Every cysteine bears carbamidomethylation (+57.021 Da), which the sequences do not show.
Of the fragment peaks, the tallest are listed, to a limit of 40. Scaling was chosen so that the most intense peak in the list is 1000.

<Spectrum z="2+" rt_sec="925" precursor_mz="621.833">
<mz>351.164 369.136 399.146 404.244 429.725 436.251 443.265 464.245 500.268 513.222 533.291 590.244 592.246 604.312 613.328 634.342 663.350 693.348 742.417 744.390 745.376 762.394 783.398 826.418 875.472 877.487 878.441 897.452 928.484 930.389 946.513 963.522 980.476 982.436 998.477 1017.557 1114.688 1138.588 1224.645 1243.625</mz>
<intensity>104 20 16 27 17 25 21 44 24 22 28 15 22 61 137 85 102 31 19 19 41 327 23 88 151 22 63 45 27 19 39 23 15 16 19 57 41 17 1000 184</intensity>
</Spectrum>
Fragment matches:
- y4, 404.244
- y5, 533.291
- y6, 634.342
- y7, 762.394
- y8, 875.472
- y9, 946.513
- y10, 1017.557
- y7-H2O, 744.390
- y7-NH3, 745.376
- y8-NH3(2+), 429.725
- y10-H2O(2+), 500.268
- b4-NH3, 351.164
- b5-NH3, 464.245
- b7-NH3, 693.348
- b9-H2O, 878.441
- precursor-NH3(2+), 613.328
Peptide call: QPAALQTEGLSK [99%]
Modified residues: none
Theoretical neutral mass: 1241.6616 Da
Bonds covered: 7 of 11
From protein: PH domain-containing protein (PDIGIT_LOCUS4831, A0A9W4UCK1)
Location: 447-458
Species: Periconia digitata

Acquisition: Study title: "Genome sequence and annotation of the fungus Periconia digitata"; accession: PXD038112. Biological source: Periconia digitata. Recorded for this sample: strain: Y3 (CNCM I-4278); material: mycelium. The protease here was trypsin. Spectra were acquired on timsTOF Pro.